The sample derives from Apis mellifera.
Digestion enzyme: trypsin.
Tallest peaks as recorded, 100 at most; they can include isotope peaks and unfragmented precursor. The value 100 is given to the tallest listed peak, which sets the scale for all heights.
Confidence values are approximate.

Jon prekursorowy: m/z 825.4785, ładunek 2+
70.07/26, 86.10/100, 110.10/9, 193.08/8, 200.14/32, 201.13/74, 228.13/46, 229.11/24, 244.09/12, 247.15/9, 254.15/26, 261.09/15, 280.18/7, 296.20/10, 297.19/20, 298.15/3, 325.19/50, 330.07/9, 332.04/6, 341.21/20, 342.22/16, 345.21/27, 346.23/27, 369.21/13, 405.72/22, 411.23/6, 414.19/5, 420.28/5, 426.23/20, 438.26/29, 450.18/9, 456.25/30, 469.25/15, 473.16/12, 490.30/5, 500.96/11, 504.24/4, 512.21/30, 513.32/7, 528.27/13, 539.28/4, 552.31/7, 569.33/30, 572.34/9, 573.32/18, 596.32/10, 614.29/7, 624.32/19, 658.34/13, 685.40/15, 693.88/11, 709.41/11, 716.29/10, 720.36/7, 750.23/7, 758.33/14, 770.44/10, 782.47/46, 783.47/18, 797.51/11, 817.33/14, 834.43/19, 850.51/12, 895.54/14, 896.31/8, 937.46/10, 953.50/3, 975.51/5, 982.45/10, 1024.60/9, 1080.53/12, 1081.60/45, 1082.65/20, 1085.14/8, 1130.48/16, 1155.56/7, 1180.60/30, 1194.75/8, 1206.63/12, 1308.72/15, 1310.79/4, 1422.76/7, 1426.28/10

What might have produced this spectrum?
DIINIGEIPLNLPTK (0.99)

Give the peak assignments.
345.21 [y3 +PTK]; 572.34 [y5 +NL]; 685.40 [y6 +L]; 782.47 [y7 +P]; 895.54 [y8 +I]; 1024.60 [y9 +E]; 1081.60 [y10 +G]; 1194.75 [y11 +I]; 1308.72 [y12 +N]; 229.11 [b2 +DI]; 456.25 [b4 +IN]; 569.33 [b5 +I]; 552.31 [b5-NH3]; 201.13 [a2]; 341.21 [int IIN]; 426.23 [int NLPT]; 86.10 [L/I immonium]; 783.47 [y7 13C]

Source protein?
Cilia- and flagella-associated protein 47 isoform X1 (LOC551908, A0A7M7MUL1), residues 484 to 498.

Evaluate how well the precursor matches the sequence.
The deviation from the calculated m/z of 825.4773 is +1.5 ppm.

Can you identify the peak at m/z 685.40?
The annotation at m/z 685.40 is y6, which stands for the last 6 residues (LNLPTK), charge 1+.

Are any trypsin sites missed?
None were missed.